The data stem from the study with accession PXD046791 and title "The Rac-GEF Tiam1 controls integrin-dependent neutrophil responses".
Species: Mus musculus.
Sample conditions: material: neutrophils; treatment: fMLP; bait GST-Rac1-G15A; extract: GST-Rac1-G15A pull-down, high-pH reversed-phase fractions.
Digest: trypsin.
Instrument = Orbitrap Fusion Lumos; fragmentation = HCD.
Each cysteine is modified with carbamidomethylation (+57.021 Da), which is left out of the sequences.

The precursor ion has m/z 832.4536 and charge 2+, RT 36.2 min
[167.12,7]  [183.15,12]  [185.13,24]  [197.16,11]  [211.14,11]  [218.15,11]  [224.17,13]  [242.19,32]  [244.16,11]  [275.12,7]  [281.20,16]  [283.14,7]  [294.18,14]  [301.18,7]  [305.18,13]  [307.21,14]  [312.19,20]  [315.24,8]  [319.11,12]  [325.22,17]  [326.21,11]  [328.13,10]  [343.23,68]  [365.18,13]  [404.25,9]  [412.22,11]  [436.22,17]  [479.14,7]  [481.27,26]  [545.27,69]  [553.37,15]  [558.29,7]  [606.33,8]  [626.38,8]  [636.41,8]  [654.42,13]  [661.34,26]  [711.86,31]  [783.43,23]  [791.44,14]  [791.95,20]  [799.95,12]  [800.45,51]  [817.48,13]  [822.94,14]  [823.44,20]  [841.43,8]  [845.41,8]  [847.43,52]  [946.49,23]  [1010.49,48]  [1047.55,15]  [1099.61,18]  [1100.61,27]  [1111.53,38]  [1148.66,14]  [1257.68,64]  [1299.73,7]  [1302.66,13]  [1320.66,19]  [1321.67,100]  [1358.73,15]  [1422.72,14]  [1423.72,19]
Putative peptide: KLTPITYP[Oxidation]QGLAM[Oxidation]AK (0.70)
Peak assignments: internal-PI-CO (183.15); internal-LA (185.13); internal-PI (211.14); y2 (218.15); b2-H2O (224.17); b2 (242.19); internal-LTP-H2O (294.18); y3-CH4SO (301.18); internal-LTP (312.19); a3 (315.24); b3-H2O (325.22); b3-NH3 (326.21); b3 (343.23); y3 (365.18); internal-P[Oxidation]QGL (412.22); y4 (436.22); b5 (553.37); y6 (606.33); b6-H2O (636.41); b6 (654.42); y12++ (661.34); y13++ (711.86); y8-CH4SO (783.43); b7-NH3 (800.45); b7 (817.48); p-H2O++ (823.44); y8 (847.43); y9-CH4SO (946.49); y9 (1010.49); y10-CH4SO (1047.55); y10 (1111.53); y12-CH4SO (1257.68); b12 (1299.73); y12 (1321.67); y13-CH4SO (1358.73); y13 (1422.72); y13 13C (1423.72)